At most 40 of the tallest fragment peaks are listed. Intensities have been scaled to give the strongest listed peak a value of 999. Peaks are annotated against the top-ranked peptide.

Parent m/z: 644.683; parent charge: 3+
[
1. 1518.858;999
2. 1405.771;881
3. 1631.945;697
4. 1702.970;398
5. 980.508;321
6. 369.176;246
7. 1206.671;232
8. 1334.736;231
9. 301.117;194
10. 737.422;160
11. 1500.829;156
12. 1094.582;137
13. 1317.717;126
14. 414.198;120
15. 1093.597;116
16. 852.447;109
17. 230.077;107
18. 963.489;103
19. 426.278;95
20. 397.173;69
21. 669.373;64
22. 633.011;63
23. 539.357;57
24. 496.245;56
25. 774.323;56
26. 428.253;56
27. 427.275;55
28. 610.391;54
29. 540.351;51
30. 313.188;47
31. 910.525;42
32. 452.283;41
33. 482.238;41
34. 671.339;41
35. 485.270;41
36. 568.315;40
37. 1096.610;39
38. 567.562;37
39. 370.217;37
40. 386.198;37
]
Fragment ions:
496.245 y4
737.422 y6 +KL
852.447 y7 +D
980.508 y8 +Q
1093.597 y9 +I
1206.671 y10 +L
1334.736 y11 +Q
1405.771 y12 +A
1518.858 y13 +L
1631.945 y14 +L
1702.970 y15 +A
230.077 b2 +DN
301.117 b3 +A
414.198 b4 +L
963.489 y8-17
482.238 y8-17^2+
1317.717 y11-17
1500.829 y13-18
397.173 b4-17
313.188 internal LAQ
428.253 internal KLDA
485.270 internal IQDK
Sequence: DNALLAQLIQDKLDAYK
Reliability: 99%
Could also be: nothing close
Molecular formula: C86H142N22O28
Monoisotopic mass: 1931.0364 Da
Explained intensity: 81%
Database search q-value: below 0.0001
Source protein: Syntaxin-binding protein 1 (STXBP1, P61764)
Protein's organism: Homo sapiens

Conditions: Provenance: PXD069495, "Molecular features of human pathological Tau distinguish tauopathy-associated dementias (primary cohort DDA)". The sample originates from Homo sapiens. The sample: material: cerebral cortex; clinical group: Alzheimer disease; extract: sarkosyl-insoluble fraction. The protease used was trypsin. Note that the instrument was timsTOF Pro.